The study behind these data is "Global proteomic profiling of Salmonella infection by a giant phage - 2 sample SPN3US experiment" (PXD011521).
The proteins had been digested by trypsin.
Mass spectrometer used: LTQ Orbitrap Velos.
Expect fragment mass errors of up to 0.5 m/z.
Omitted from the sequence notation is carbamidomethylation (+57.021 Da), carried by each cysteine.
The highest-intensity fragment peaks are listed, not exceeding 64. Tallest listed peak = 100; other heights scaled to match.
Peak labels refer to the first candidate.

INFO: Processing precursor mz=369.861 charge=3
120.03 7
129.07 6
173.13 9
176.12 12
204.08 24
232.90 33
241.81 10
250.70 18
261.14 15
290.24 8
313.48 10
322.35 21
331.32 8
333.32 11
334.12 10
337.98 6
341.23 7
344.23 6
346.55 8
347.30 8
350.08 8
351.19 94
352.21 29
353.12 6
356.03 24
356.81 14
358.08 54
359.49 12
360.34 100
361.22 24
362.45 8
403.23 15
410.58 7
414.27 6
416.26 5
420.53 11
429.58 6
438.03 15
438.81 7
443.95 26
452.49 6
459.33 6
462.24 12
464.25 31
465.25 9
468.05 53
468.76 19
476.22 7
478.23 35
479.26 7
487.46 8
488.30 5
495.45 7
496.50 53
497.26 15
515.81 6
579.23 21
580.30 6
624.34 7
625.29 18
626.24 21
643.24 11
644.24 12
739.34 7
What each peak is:
mz,ion
204.08,y(2) +GK
351.19,y(3) +F
176.12,y(3)++
464.25,y(4) +L
232.90,y(4)++
579.23,y(5) +D
290.24,y(5)++
346.55,y(6)++ +L
468.05,y(8)++ +N(deam)K
496.50,y(9)++ +G
173.13,b(2) +DG
416.26,b(4) +N(deam)K
644.24,b(6) +LD
129.07,y(1)-H2O
626.24,b(6)-H2O
739.34,b(7)-H2O
120.03,F immonium
352.21,y(3) iso1
465.25,y(4) iso1
580.30,y(5) iso1
Rank 1: DGN(deam)KLDLFGK, fairly high, 95%
Molecular formula: C49H78N12O17
Calculated mass: 1106.5608 Da
Cleavages seen: 7 of 9
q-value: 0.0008
Measured neutral mass: 1106.561 Da